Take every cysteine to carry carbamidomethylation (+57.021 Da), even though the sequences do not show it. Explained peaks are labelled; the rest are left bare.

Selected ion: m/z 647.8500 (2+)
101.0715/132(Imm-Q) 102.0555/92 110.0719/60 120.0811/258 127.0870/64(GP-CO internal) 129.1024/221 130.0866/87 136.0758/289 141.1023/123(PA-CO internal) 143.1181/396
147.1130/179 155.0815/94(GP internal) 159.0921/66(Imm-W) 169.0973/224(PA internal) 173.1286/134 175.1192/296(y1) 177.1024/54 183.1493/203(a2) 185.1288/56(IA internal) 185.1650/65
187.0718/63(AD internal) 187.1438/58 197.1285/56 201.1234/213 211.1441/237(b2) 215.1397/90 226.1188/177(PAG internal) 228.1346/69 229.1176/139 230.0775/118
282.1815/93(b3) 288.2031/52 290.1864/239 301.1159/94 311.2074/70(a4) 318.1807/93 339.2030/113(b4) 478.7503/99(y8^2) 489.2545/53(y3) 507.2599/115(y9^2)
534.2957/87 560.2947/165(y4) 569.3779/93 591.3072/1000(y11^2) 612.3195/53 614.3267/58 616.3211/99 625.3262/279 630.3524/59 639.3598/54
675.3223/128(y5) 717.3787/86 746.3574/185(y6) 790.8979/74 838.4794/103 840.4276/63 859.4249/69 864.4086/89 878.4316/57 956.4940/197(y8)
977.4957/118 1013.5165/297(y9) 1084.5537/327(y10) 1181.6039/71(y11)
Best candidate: IPAGPIADAWQR
Assignment confidence: 0.99
PTMs: none | Formula: C59H91N17O16 | Error: +1.9 ppm | Intensity explained: 51% | Bond coverage: 9 of 11 | Observed mass: 1293.685 Da | Order not fixed by the main ion series: P5-I6, W10-Q11

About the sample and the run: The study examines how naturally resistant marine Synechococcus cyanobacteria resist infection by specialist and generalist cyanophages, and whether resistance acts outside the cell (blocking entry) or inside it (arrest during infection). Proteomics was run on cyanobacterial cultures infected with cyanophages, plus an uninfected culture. Sample conditions: organism: Synechococcus; treatment: cyanophage infection. Proteolytic enzyme: trypsin. Fragmentation by HCD; spectra measured on Q Exactive.